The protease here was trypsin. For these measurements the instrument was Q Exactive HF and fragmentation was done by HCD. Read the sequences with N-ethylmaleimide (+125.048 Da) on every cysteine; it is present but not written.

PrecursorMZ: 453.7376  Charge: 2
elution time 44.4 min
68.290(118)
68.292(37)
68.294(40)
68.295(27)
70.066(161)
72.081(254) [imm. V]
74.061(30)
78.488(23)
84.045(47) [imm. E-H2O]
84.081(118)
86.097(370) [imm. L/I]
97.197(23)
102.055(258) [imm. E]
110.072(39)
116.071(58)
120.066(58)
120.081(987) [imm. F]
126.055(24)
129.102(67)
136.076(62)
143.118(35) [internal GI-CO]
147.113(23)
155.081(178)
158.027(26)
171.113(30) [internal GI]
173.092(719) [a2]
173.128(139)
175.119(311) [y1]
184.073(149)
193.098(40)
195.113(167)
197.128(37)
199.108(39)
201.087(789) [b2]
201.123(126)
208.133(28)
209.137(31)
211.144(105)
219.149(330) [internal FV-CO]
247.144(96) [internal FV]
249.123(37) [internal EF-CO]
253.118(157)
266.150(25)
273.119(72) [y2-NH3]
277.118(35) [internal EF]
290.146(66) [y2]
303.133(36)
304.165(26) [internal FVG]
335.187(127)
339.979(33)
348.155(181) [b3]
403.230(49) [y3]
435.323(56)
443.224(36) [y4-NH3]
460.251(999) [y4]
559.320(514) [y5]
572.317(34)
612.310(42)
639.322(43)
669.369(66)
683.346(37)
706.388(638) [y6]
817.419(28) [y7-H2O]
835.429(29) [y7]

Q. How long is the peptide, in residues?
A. Residues: 8.

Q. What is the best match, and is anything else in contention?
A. {"AEFVGIDR": "secure"}